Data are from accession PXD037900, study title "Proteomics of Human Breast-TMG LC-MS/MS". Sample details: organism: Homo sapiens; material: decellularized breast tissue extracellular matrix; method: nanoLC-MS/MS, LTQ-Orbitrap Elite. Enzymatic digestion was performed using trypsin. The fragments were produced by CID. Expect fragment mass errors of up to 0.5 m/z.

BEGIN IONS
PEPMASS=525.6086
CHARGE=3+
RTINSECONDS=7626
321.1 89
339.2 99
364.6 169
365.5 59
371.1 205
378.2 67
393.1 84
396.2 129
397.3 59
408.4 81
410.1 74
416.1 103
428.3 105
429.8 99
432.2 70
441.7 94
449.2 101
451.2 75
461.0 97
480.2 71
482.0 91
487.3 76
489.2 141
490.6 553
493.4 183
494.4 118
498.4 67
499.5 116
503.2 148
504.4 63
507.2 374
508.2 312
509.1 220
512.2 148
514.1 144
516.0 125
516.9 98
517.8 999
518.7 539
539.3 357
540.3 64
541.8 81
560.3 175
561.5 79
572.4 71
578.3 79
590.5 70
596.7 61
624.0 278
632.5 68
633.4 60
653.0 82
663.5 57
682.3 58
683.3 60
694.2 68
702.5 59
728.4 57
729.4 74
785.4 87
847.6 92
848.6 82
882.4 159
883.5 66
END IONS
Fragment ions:
432.2: y4
503.2: y5
560.3: y6
728.4: y8
785.4: y9
393.1: y9^2
882.4: y10
441.7: y10^2
490.6: y11^2
624.0: y14^2
539.3: b6
847.6: b10
572.4: b14^2
578.3: b7-H2O
504.4: y5+i
540.3: b6+i
561.5: y6+i
883.5: y10+i
Interpretation: GLTGPIGPPGPAGAP(+15.99)GDK (confidence 70%)